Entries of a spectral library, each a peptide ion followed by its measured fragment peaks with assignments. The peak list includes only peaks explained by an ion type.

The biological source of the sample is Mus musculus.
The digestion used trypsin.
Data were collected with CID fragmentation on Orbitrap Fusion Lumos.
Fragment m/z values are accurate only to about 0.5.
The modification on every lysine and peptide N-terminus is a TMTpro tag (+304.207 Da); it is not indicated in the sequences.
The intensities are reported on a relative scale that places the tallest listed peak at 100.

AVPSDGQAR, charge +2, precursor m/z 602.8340
1030.39 → 7 b8
959.48 → 5 b7
829.48 → 13 y8
775.34 → 4 b5 13C
774.45 → 82 b5
731.26 → 2 y7 13C
730.31 → 35 y7
713.36 → 3 y7-NH3
659.30 → 2 b4
593.93 → 19 prec-H2O^2
476.03 → 2 b2 13C
475.20 → 48 b2
447.26 → 4 a2
431.11 → 100 y4
376.13 → 20 b1
348.26 → 2 a1
Match confidence: confident

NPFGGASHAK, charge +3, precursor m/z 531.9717
849.58 → 5 b6 13C
848.45 → 21 b6
777.30 → 11 b5
746.43 → 8 y4
664.29 → 1 b3 13C
663.29 → 7 b3
660.27 → 3 y3 13C
659.36 → 16 y3
588.43 → 17 y9^2
572.12 → 46 b9^2
536.62 → 17 b8^2
525.97 → 54 prec-H2O^3
522.38 → 100 y2
468.23 → 3 b7^2
466.07 → 8 y7^2
452.23 → 6 y1 13C
451.22 → 63 y1
437.77 → 8 y6^2
419.18 → 15 b1
389.15 → 23 b5^2
373.74 → 19 y4^2
330.07 → 32 y3^2
Match confidence: confident

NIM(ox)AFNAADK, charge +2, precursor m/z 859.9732
1268.56 → 89 b9
1187.52 → 31 y8
1040.53 → 33 y7
1011.42 → 19 b6
969.55 → 35 y6
897.40 → 24 b5
850.78 → 42 prec-H2O^2
750.41 → 25 b4
708.29 → 26 y4
566.30 → 19 y2
532.31 → 28 b2
504.29 → 18 a2
451.26 → 100 y1
Match confidence: confident

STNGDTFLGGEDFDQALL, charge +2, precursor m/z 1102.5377
1760.74 → 11 b14
1645.84 → 22 b13
1498.64 → 13 b12
1383.73 → 38 b11
1324.70 → 13 y12
1198.44 → 9 b9 13C
1197.61 → 22 b9
1177.63 → 37 y11
1159.51 → 61 y11-H2O
1140.56 → 100 b8
1064.54 → 64 y10
1028.74 → 17 b7 13C
1027.74 → 93 b7
1009.69 → 13 b7-H2O
1007.54 → 19 y9
880.60 → 27 b6
821.34 → 12 y7
607.30 → 14 b3
Match confidence: confident